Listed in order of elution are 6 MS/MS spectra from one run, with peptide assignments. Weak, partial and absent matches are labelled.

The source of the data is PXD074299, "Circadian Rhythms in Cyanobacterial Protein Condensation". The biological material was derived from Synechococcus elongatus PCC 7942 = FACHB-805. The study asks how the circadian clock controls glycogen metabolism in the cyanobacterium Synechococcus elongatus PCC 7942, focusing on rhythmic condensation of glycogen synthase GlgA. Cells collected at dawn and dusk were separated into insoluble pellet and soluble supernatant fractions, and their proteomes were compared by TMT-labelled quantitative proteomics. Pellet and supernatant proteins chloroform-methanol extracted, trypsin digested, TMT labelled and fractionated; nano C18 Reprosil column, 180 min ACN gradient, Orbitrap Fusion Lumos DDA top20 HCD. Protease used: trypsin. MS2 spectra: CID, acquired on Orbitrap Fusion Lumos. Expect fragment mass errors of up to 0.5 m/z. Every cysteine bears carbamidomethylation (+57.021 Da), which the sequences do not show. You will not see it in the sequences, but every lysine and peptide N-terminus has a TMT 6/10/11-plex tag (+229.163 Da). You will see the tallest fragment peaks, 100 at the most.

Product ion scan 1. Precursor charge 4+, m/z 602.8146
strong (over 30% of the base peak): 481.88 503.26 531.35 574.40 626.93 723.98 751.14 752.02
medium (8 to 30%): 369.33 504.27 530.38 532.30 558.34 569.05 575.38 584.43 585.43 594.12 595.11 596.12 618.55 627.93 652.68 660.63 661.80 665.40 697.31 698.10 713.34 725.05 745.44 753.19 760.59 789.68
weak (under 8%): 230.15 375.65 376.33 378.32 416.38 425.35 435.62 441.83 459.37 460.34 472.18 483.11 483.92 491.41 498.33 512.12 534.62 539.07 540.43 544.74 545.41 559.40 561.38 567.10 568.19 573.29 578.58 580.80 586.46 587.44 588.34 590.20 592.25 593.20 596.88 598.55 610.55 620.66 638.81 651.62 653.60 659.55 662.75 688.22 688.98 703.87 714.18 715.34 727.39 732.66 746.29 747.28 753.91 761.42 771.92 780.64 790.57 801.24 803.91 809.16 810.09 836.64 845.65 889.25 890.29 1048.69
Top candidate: WNSGREEEGGN(deam)LGYKPR [low, 60%]; alternatively WN(deam)SGREEEGGNLGYKPR [very low, 35%]
Fragment annotation (best match): {"481.88": "y6++", "530.38": "b2", "626.93": "y15+++", "665.40": "y16+++", "713.34": "b15+++", "723.98": "b11++", "745.44": "b16+++"}

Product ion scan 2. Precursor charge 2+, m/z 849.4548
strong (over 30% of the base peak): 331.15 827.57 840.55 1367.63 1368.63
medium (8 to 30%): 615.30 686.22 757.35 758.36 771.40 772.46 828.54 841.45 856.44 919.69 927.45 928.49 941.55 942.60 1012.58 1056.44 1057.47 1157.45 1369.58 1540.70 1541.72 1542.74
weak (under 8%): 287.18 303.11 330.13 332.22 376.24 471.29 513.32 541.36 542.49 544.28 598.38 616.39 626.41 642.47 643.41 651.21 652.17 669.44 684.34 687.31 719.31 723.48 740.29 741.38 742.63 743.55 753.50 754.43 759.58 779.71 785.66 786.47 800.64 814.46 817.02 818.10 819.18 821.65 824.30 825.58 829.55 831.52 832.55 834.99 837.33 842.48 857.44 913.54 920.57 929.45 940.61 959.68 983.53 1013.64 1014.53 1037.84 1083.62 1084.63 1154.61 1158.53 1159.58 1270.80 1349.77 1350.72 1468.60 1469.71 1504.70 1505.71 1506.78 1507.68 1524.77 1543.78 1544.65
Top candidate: TPLTEAVAAAD(-h2o)SQGR [moderate, 70%]; alternatively TPLTEAVAAADS(-h2o)QGR [very low, 15%]; alternatively other [very low, 15%]
Fragment annotation (best match): {"303.11": "a1", "331.15": "b1", "513.32": "a3", "541.36": "b3", "542.49": "b3 isotope", "544.28": "y5", "615.30": "y6", "616.39": "y6 isotope", "642.47": "b4", "643.41": "b4 isotope", "684.34": "y14++", "686.22": "y7", "687.31": "y7 isotope", "740.29": "y8-NH3", "741.38": "y8-NH3 isotope", "753.50": "b5-H2O", "757.35": "y8", "758.36": "y8 isotope", "771.40": "b5", "772.46": "b5 isotope", "814.46": "a6", "840.55": "prec-H2O++", "842.48": "b6", "856.44": "y9", "857.44": "y9 isotope", "913.54": "a7", "927.45": "y10", "928.49": "y10 isotope", "941.55": "b7", "942.60": "b7 isotope", "1012.58": "b8", "1013.64": "b8 isotope", "1056.44": "y11", "1057.47": "y11 isotope", "1083.62": "b9", "1084.63": "b9 isotope", "1154.61": "b10", "1157.45": "y12", "1158.53": "y12 isotope", "1367.63": "y14", "1368.63": "y14 isotope", "1505.71": "b14-H2O"}

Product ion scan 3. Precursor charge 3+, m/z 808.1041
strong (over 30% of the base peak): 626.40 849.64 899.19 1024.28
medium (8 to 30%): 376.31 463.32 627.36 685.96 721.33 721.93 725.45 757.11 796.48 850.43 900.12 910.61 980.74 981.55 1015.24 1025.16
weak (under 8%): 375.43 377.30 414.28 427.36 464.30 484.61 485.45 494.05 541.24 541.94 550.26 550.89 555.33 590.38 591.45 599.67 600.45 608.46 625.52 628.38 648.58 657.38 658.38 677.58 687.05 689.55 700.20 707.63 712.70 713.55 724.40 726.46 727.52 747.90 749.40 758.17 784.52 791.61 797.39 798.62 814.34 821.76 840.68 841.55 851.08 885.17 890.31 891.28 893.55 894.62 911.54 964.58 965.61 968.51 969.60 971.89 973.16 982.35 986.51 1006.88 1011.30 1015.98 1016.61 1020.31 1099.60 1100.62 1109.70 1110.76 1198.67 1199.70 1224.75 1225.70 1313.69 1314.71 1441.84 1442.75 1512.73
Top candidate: ALANNADSLVN(deam)GAANAVYSK [high, 95%]
Fragment annotation: {"376.31": "y1", "377.30": "y1 isotope", "463.32": "y2", "464.30": "y2 isotope", "608.46": "y3-H2O", "626.40": "y3", "627.36": "y3 isotope", "685.96": "b12++", "721.33": "b13++", "725.45": "y4", "726.46": "y4 isotope", "757.11": "b14++", "784.52": "b6", "796.48": "y5", "797.39": "y5 isotope", "849.64": "b16++", "893.55": "y6-NH3", "894.62": "y6-NH3 isotope", "899.19": "b17++", "910.61": "y6", "911.54": "y6 isotope", "964.58": "y7-NH3", "965.61": "y7-NH3 isotope", "980.74": "b18++", "981.55": "y7", "986.51": "b8", "1015.24": "b19-H2O++", "1024.28": "b19++", "1099.60": "b9", "1100.62": "b9 isotope", "1109.70": "y9", "1110.76": "y9 isotope", "1198.67": "b10", "1199.70": "b10 isotope", "1224.75": "y10", "1225.70": "y10 isotope", "1441.84": "b13", "1442.75": "b13 isotope", "1512.73": "b14"}

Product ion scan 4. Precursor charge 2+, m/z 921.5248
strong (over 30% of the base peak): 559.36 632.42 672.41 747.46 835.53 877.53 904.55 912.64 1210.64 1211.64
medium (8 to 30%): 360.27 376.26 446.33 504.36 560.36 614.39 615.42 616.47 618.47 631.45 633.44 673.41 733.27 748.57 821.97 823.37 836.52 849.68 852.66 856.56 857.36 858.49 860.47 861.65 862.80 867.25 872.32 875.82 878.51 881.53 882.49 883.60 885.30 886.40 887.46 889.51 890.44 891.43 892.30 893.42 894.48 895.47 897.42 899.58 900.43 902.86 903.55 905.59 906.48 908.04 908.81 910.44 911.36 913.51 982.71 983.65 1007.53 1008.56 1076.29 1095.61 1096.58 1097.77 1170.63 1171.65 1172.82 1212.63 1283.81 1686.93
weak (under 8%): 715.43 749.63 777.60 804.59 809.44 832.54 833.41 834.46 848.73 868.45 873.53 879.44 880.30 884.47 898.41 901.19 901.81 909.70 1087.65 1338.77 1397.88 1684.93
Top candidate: SEIIYFLN(deam)QQK [very high, 99%]
Fragment annotation: {"376.26": "y1", "446.33": "b2", "504.36": "y2", "559.36": "b3", "560.36": "b3 isotope", "614.39": "y3-H2O", "615.42": "y3-NH3", "616.47": "y3-NH3 isotope", "632.42": "y3", "633.44": "y3 isotope", "672.41": "b4", "673.41": "b4 isotope", "747.46": "y4", "748.57": "y4 isotope", "835.53": "b5", "836.52": "b5 isotope", "860.47": "y5", "861.65": "y5 isotope", "912.64": "prec-H2O++", "1007.53": "y6", "1008.56": "y6 isotope", "1095.61": "b7", "1096.58": "b7 isotope", "1170.63": "y7", "1171.65": "y7 isotope", "1210.64": "b8", "1211.64": "b8 isotope", "1283.81": "y8", "1338.77": "b9"}

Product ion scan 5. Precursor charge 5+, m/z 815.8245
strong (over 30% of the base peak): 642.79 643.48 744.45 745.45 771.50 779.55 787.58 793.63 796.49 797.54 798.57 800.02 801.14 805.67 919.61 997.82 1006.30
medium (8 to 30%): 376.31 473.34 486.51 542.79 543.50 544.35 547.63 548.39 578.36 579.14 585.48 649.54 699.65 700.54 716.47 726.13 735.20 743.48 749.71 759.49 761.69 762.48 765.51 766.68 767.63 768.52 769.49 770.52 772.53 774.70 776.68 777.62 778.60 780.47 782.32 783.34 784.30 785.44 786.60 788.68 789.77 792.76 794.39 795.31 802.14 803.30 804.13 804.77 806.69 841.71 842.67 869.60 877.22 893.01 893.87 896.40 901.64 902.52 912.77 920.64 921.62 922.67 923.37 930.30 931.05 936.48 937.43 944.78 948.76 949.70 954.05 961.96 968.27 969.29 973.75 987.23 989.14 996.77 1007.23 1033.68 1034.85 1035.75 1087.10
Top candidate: AMPNTPATVGAGVTAIAAGQQVTADQLSQAQEFFAAVGR via the M+1 peak [moderate, 65%]; alternatively other [very low, 35%]
Fragment annotation: {"473.34": "y5", "643.48": "b4", "744.45": "b5", "745.45": "b5 isotope", "896.40": "y8", "1033.68": "y19++"}

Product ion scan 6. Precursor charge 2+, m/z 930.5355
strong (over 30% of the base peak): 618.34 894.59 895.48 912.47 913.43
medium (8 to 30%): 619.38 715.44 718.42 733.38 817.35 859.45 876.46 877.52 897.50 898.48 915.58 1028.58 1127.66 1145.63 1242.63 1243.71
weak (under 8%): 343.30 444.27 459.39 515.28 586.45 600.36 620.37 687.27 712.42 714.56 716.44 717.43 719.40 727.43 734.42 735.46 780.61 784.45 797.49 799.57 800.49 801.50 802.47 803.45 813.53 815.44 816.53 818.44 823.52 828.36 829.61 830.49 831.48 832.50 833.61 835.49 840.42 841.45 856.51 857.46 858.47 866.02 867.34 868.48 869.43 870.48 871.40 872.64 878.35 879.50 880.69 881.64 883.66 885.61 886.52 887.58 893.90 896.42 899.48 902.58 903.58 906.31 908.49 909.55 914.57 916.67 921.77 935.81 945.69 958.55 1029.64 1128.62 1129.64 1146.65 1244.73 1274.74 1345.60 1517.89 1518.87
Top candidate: LTAAESLLVN(deam)GSISVR [very high, 99%]
Fragment annotation: {"343.30": "b1", "444.27": "b2", "515.28": "b3", "586.45": "b4", "600.36": "y6-H2O", "618.34": "y6", "619.38": "y6 isotope", "715.44": "b5", "733.38": "y7", "734.42": "y7 isotope", "784.45": "b6-H2O", "802.47": "b6", "803.45": "b6 isotope", "815.44": "y8-NH3", "832.50": "y8", "897.50": "b7-H2O", "915.58": "b7", "916.67": "b7 isotope", "1028.58": "b8", "1029.64": "b8 isotope", "1127.66": "b9", "1145.63": "y11", "1146.65": "y11 isotope", "1242.63": "b10", "1243.71": "b10 isotope", "1274.74": "y12", "1517.89": "y15", "1518.87": "y15 isotope"}